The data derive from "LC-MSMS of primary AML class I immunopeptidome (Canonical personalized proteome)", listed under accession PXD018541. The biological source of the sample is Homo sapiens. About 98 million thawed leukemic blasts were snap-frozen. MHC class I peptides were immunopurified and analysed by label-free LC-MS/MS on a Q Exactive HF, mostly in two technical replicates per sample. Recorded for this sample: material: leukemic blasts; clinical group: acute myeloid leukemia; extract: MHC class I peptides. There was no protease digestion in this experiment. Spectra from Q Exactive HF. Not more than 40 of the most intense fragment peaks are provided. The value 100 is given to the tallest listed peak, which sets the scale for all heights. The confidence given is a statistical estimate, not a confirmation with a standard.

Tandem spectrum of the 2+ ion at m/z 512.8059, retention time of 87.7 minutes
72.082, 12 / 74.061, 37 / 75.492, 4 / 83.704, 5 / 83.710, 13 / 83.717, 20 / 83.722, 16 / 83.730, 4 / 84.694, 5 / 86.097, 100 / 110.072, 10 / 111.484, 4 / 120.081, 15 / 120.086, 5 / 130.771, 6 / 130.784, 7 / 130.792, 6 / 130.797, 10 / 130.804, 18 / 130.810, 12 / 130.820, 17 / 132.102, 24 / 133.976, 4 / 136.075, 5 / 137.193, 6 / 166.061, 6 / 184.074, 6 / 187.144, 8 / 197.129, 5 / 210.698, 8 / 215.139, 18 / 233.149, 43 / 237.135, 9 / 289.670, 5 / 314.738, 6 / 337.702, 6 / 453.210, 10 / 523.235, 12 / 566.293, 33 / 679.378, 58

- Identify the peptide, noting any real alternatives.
  1. VHSEIIITL: very strong

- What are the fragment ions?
    132.10 y1 +L
  233.15 y2 +T
  237.14 b2 +VH
  453.21 b4 +SE
  566.29 b5 +I
  679.38 b6 +I
  215.14 y2-H2O
  72.08 immonium V
  74.06 immonium T
  86.10 immonium L/I
  110.07 immonium H

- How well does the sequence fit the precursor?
  That is an error of +0.8 ppm, since the calculated m/z is 512.8055.